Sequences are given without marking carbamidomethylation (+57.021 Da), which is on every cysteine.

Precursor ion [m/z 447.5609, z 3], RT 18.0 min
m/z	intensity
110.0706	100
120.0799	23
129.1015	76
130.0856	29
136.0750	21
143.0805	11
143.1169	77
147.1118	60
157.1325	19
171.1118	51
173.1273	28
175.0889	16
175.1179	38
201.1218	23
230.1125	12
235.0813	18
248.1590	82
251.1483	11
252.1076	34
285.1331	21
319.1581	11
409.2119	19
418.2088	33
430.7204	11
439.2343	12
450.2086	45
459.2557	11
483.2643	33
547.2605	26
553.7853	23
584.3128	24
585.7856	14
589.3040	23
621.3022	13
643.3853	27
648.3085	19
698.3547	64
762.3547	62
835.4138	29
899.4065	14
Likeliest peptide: VAASLHNTPM(+15.99)GAR
Probability correct: 0.99
Formula: C55H93N19O18S; Calculated monoisotopic mass: 1339.6667 Da; From protein: Activator of basal transcription 1 (ABT1, Q9ULW3); Location: 121-133; Organism: Homo sapiens; Order not fixed by the main ion series: A3-L5, M10-A12
What each peak is:
110.0706,imm H
143.1169,a2
171.1118,b2
175.1179,y1
230.1125,internal AAS
450.2086,y4
483.2643,y5-CH4SO
547.2605,y5
553.7853,y11-CH4SO++
584.3128,y6-CH4SO
585.7856,y11++
589.3040,y12-CH4SO++
621.3022,y12++
648.3085,y6
698.3547,y7-CH4SO
762.3547,y7
835.4138,y8-CH4SO
899.4065,y8

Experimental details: Sample origin: Homo sapiens. Experimental condition: strain: A549; material: cell lysate immunoprecipitate; extract: anti-FLAG immunoprecipitation. Enzyme: trypsin. Mass spectrometer Orbitrap Exploris 480, fragmentation HCD.